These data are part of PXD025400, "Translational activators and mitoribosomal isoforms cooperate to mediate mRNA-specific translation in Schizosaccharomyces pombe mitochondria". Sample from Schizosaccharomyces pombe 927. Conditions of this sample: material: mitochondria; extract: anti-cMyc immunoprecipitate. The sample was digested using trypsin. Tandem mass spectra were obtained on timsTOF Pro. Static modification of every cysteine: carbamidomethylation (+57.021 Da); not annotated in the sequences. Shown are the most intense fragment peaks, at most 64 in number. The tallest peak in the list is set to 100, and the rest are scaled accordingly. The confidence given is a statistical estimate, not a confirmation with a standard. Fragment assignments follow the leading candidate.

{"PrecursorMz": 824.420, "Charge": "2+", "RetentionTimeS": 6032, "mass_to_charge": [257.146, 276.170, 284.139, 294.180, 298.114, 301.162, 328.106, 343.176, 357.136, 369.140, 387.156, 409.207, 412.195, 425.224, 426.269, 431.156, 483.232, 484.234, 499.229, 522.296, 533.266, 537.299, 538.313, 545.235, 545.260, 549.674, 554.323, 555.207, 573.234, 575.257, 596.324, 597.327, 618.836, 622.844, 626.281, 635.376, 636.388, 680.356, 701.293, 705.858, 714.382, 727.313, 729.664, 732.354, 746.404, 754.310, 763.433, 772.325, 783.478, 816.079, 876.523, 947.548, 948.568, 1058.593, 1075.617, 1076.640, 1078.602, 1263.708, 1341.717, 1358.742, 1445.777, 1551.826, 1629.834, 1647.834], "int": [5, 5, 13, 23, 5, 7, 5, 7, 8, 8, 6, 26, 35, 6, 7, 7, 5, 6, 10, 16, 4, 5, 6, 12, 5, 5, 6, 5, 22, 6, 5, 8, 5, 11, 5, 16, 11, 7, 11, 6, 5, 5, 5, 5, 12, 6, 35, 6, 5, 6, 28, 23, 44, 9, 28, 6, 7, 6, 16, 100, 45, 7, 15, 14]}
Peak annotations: 276.170 [y2-H2O]; 284.139 [int. PW]; 294.180 [y2]; 369.140 [b4-H2O]; 387.156 [b4]; 409.207 [y3]; 412.195 [int. PWQ]; 426.269 [int. AIQL]; 483.232 [int. PWQA]; 499.229 [int. SPWQ]; 522.296 [y4]; 538.313 [y9^2]; 545.235 [a5]; 573.234 [b5]; 622.844 [y10-NH3^2]; 635.376 [y5]; 701.293 [b6]; 714.382 [y12-H2O^2]; 746.404 [y6-NH3]; 754.310 [b7-H2O]; 763.433 [y6]; 772.325 [b7]; 876.523 [y7]; 947.548 [y8]; 1058.593 [y9-NH3]; 1075.617 [y9]; 1341.717 [y11-NH3]; 1358.742 [y11]; 1445.777 [y12]; 1647.834 [prec]
Possible sequences:
  SDSPWQAIQLLDFK (confidence 99%)
Elemental formula: C76H114N18O23 | Intensity explained: 69% | Bonds covered: 11 of 13 | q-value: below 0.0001 | Protein match: Uncharacterized ABC transporter ATP-binding protein C323.04 (SPAC323.04, Q9UT95) | Position in protein: 71-84